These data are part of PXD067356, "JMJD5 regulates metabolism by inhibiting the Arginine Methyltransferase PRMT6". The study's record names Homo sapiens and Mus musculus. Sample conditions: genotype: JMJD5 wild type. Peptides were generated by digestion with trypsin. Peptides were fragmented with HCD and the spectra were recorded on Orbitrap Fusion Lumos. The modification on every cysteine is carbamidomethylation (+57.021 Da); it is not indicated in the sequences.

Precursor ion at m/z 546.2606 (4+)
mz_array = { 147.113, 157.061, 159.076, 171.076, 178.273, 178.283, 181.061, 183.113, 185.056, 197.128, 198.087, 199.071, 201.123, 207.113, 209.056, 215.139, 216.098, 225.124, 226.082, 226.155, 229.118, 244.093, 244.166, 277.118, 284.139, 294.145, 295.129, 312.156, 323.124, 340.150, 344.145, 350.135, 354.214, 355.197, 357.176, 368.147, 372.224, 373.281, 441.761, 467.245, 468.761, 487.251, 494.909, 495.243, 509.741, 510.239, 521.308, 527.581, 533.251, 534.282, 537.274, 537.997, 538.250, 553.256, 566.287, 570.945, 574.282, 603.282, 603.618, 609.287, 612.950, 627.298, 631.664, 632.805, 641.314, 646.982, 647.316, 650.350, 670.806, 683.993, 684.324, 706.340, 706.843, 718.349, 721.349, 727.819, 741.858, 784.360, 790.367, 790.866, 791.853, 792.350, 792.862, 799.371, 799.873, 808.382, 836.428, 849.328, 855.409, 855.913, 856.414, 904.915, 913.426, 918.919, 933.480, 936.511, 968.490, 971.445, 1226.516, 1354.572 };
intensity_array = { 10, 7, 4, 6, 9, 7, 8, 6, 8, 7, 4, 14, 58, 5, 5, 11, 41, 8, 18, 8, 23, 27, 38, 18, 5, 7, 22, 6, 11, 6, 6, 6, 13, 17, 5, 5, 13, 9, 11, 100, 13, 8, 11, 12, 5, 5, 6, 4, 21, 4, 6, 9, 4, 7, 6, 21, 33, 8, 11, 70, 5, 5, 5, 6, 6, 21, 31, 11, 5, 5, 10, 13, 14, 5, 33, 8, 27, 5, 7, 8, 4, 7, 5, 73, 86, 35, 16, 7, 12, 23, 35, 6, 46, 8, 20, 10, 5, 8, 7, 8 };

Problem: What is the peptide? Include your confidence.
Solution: NEIDIDAFRHYSFSDQPK (99%)

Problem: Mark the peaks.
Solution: 147.113: y1, 201.123: internal ID-28, 216.098: a2, 226.082: b2-18, 226.155: y2-18, 229.118: internal ID, 244.093: b2, 244.166: y2, 340.150: b3-17, 344.145: internal DID, 350.135: internal FSD, 354.214: y3-18, 355.197: y3-17, 357.176: b3, 372.224: y3, 487.251: y4, 494.909: y12^3+, 495.243: y12^3+ isotope, 533.251: y13^3+, 570.945: y14^3+, 574.282: y5, 609.287: y15^3+, 632.805: y10^2+, 646.982: y16^3+, 647.316: y16^3+ isotope, 706.340: y11^2+, 706.843: y11^2+ isotope, 721.349: y6, 741.858: y12^2+, 790.367: y7-18, 790.866: y13-17^2+, 799.371: y13^2+, 799.873: y13^2+ isotope, 808.382: y7, 855.913: y14^2+, 856.414: y14^2+ isotope, 904.915: y15-17^2+, 913.426: y15^2+, 971.445: y8